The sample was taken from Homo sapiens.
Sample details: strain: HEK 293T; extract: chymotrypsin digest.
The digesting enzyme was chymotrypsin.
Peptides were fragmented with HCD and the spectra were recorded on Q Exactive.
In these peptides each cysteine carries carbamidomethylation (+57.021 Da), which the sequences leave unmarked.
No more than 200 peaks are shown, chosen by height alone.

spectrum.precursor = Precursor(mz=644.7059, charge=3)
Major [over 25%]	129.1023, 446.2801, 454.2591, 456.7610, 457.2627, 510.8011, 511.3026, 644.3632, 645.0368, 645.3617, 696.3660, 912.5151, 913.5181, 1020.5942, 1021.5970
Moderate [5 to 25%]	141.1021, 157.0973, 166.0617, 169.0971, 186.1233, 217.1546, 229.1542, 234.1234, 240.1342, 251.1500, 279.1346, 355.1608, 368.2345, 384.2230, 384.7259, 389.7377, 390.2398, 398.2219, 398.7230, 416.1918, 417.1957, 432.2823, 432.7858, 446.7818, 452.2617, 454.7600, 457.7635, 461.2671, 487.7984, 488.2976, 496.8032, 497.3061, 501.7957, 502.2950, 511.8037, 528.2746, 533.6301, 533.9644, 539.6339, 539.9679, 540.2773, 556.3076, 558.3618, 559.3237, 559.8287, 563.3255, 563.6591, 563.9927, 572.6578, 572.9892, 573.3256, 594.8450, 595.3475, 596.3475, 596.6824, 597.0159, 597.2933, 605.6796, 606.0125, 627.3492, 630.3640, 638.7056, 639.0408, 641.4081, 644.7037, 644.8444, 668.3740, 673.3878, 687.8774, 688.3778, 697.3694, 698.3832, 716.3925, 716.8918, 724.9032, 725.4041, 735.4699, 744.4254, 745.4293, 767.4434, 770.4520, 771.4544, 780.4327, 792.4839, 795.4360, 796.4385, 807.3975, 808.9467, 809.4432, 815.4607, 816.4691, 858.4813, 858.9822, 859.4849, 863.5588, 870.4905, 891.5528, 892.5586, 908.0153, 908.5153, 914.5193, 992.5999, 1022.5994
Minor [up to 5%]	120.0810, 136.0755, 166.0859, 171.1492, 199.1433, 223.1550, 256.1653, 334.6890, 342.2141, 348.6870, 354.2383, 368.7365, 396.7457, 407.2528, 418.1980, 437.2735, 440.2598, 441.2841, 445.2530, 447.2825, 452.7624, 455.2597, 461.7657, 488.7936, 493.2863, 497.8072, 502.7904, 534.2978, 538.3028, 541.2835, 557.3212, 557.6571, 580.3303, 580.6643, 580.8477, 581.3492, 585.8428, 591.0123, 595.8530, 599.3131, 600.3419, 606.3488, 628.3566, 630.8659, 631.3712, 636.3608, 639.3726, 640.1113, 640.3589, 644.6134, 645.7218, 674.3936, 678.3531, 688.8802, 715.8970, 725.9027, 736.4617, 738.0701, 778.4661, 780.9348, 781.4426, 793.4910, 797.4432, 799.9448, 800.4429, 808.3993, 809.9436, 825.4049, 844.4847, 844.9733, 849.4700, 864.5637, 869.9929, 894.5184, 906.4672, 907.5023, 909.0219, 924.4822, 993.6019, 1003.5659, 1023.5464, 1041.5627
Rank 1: IHRKTVGVEPAADGKGVVV [99%]
Formula: C85H146N26O25 | Monoisotopic mass: 1931.0952 Da | Precursor mass error: +0.3 ppm | Share of listed intensity explained: 58% | Bond coverage: 15 of 18 | Termini: one end was not made by the enzyme | Order not shown by the fragments: I1-H2, K4-V6
Identified fragments: y_2+ at 217.15, y_6+ at 558.36, y_7+ at 673.39, y_8+ at 744.43, y_9+ at 815.46, y_10+ at 912.52, y_10++ at 456.76, y_11+ at 1041.56, b_2+ at 251.15, b_3+ at 407.25, b_6++ at 368.23, b_7+ at 792.48, b_7++ at 396.75, b_8+ at 891.55, b_8++ at 446.28, b_9+ at 1020.59, b_9++ at 510.80, b_10++ at 559.32, b_11++ at 594.85, b_12++ at 630.36, b_13++ at 687.88, b_14++ at 716.39, b_15++ at 780.43, b_16++ at 808.95, b_17++ at 858.48, b_18++ at 908.02, y_2-H2O+ at 199.14, y_11-H2O+ at 1023.55, b_8-H2O++ at 437.27, b_9-NH3+ at 1003.57, b_9-H2O++ at 501.80, b_11-H2O++ at 585.84, b_16-H2O++ at 799.94, b_17-H2O++ at 849.47, a_2+ at 223.16, a_8+ at 863.56, a_9+ at 992.60, precursor-H2O+++ at 638.71, precursor+++ at 644.70, internal VG-CO at 129.10, internal PA-CO at 141.10, internal VG at 157.10, internal PA at 169.10, internal GK at 186.12, internal PAA at 240.13, internal VGV at 256.17, internal GKGV at 342.21, internal PAAD at 355.16, internal PAADGK at 540.28, b_6++ isotope at 368.74, b_8++ isotope at 446.78, b_8++ 2nd isotope at 447.28, y_10++ isotope at 457.26, y_10++ 2nd isotope at 457.76, b_9-H2O++ isotope at 502.30, b_9++ isotope at 511.30, b_9++ 2nd isotope at 511.80, internal PAADGK isotope at 541.28, b_10++ isotope at 559.83, b_11++ isotope at 595.35, b_11++ 2nd isotope at 595.85, b_12++ isotope at 630.87, b_12++ 2nd isotope at 631.37, precursor-H2O+++ isotope at 639.04, precursor-H2O+++ 2nd isotope at 639.37, precursor+++ isotope at 645.04, y_7+ isotope at 674.39, b_13++ isotope at 688.38, b_13++ 2nd isotope at 688.88, b_14++ isotope at 716.89, y_8+ isotope at 745.43, b_15++ isotope at 780.93, b_15++ 2nd isotope at 781.44, b_7+ isotope at 793.49, b_16-H2O++ isotope at 800.44, b_16++ isotope at 809.44, b_16++ 2nd isotope at 809.94, y_9+ isotope at 816.47, b_17++ isotope at 858.98, b_17++ 2nd isotope at 859.48, a_8+ isotope at 864.56, b_8+ isotope at 892.56, b_18++ isotope at 908.52, b_18++ 2nd isotope at 909.02, y_10+ isotope at 913.52, y_10+ 2nd isotope at 914.52, a_9+ isotope at 993.60, b_9+ isotope at 1021.60, b_9+ 2nd isotope at 1022.60